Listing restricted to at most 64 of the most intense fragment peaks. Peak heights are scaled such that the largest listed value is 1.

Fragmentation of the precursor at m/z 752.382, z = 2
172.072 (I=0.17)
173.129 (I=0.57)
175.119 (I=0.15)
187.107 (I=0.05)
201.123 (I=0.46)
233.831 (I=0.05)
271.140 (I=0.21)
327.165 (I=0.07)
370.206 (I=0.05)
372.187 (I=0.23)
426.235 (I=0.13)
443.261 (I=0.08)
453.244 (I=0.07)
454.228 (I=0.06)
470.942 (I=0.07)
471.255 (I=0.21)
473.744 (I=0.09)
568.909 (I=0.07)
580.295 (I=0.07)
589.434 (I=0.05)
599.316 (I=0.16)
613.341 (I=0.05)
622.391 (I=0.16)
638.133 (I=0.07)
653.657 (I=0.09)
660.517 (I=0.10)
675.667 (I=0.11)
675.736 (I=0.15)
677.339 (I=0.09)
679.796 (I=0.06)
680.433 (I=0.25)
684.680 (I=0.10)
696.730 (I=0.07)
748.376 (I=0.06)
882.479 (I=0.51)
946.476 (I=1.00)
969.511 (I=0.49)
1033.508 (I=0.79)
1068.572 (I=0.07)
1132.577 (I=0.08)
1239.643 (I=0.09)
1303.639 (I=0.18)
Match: TVGNVSPTAQM[+15.9949]VQR
ID confidence: 99%
Modified residues: oxidation on M11
Molecular formula: C61H106N20O22S
Calculated mass: 1502.7511 Da
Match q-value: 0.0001
Protein's organism: Mus musculus
Measured neutral mass: 1502.749 Da
Peak assignments: 172.072 GN internal; 173.129 a2; 175.119 y1; 187.107 VS internal; 201.123 b2; 271.140 VGN internal; 370.206 VGNV internal; 372.187 b4; 443.261 a5; 453.244 b5-H2O; 454.228 b5-NH3; 471.255 b5; 473.744 y8++; 613.341 y5-CH4SO; 677.339 y5; 748.376 y6; 882.479 y8-CH4SO; 946.476 y8; 969.511 y9-CH4SO; 1033.508 y9; 1068.572 y10-CH4SO; 1132.577 y10; 1239.643 y12-CH4SO; 1303.639 y12

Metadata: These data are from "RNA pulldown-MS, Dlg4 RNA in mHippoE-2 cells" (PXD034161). Species: Mus musculus. The sample: strain: mHippoE-2; material: hippocampal cell line lysate; extract: RNA pulldown, streptavidin-agarose, biotin elution. Protease: trypsin. Run on Q Exactive HF.